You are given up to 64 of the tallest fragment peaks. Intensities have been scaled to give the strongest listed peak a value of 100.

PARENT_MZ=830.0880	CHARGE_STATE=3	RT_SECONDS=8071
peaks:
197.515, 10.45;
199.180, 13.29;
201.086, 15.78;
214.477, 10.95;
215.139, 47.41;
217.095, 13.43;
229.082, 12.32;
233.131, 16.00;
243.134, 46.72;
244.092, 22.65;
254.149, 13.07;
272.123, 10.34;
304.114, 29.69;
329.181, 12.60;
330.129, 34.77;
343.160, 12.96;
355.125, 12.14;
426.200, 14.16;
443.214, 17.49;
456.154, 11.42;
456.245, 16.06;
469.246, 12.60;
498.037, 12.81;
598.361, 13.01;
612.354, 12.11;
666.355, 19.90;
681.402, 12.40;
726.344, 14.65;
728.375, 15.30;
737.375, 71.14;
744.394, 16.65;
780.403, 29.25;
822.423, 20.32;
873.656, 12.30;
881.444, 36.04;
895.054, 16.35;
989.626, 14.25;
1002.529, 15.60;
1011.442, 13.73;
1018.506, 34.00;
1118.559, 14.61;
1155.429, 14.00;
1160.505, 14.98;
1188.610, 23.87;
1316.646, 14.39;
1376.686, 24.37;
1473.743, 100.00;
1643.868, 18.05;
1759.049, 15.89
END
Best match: IEAGDVM(+15.99)IGLPSTGLHTNGYSLAR
Match probability: 90%
Also possible: none in contention
Elemental formula: C107H174N30O36S
Explained intensity: 55%
Bonds covered: 9 of 23
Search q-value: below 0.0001
Organism: Chlorobaculum tepidum
Precursor neutral mass: 2487.242 Da
Residues whose order the peaks leave open: I1-E2, A3-I8, G9-L10, S12-T13, G14-L15, G19-R24
Labelled peaks: 201.086 internal EA, 215.139 a_2+, 243.134 b_2+, 244.092 internal AGD, 272.123 internal GDV, 343.160 internal AGDV, 456.245 internal PSTGL, 666.355 y_6+, 728.375 y_14-H2O++, 737.375 y_14++, 780.403 y_7+, 822.423 y_16++, 881.444 y_8+, 1018.506 y_9+, 1188.610 y_11+, 1376.686 y_13+, 1473.743 y_14+, 1643.868 y_16+

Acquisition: Species sampled: Chlorobaculum tepidum TLS. Recorded for this sample: material: whole cell lysate; time: 20 hours post incubation. The enzyme used for digestion was trypsin. Which fragmentation method? HCD.